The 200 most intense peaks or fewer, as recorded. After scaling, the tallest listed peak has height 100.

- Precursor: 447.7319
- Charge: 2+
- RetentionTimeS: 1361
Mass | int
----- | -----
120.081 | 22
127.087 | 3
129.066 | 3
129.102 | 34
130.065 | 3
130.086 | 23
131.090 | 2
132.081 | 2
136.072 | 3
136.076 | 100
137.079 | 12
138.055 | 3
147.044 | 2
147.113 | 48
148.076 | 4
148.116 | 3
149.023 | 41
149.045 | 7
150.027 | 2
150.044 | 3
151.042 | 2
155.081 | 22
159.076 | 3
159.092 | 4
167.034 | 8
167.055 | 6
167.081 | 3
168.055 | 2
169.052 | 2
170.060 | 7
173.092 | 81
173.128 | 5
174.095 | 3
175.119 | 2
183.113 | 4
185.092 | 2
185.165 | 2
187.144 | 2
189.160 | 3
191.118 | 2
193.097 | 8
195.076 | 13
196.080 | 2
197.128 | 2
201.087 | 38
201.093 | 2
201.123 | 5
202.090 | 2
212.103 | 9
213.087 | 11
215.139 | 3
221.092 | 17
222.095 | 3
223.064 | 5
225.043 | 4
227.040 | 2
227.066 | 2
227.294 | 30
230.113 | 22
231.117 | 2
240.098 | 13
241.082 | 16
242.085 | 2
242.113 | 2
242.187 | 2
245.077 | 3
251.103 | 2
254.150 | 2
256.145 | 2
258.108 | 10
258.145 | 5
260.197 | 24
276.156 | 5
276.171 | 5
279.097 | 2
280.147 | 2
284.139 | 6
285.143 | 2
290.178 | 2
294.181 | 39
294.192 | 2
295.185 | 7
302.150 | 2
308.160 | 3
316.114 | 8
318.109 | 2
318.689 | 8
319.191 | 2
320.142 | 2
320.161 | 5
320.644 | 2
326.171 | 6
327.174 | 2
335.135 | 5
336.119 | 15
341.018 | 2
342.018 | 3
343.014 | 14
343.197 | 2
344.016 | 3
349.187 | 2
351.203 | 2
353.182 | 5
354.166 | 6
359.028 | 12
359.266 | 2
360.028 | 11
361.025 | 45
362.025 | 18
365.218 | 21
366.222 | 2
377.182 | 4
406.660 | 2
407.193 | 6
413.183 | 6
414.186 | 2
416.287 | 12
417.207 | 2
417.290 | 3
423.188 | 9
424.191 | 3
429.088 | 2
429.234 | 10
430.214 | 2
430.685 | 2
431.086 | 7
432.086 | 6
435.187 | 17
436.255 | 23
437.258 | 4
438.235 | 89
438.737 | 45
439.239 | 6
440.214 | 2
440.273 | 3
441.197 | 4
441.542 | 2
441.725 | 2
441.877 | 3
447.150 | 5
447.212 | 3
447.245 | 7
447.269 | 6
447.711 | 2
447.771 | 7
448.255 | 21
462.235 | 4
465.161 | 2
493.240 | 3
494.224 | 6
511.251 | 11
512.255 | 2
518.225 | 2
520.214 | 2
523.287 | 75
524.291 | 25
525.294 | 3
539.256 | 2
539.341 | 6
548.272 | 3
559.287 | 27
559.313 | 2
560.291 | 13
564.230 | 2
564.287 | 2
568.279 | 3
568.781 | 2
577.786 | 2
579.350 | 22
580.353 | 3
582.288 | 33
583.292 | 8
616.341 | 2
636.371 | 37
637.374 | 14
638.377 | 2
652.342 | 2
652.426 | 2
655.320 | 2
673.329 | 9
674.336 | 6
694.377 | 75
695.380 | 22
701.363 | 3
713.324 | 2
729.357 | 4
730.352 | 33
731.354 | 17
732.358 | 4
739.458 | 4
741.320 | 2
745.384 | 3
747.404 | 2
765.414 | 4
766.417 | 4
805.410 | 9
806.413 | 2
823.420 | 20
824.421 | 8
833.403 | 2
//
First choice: AEDYGVIK (0.99)
Formula: C40H63N9O14; Backbone bonds with an ion: 7 of 7; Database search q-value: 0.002; Neutral mass: 893.449 Da; Termini: one end was not made by the enzyme
Ions assigned:
129.102 → y1-H2O
130.086 → y1-NH3
131.090 → y1-NH3 isotope
136.076 → immonium Y
137.079 → immonium Y isotope
147.113 → y1
148.116 → y1 isotope
173.092 → a2
174.095 → a2 isotope
201.087 → b2
202.090 → b2 isotope
242.187 → y2-H2O
260.197 → y2
290.178 → y5++
316.114 → b3
320.161 → int YGV
336.119 → int DYG
359.266 → y3
416.287 → y4
417.290 → y4 isotope
435.187 → int DYGV
465.161 → int EDYG
579.350 → y5
580.353 → y5 isotope
694.377 → y6
695.380 → y6 isotope
805.410 → y7-H2O
806.413 → y7-H2O isotope
823.420 → y7
824.421 → y7 isotope

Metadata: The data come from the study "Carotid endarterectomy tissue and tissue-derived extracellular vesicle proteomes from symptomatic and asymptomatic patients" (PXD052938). The sample was taken from Homo sapiens. Protease for the digest: trypsin. Which instrument and fragmentation? Orbitrap Exploris 480 and HCD.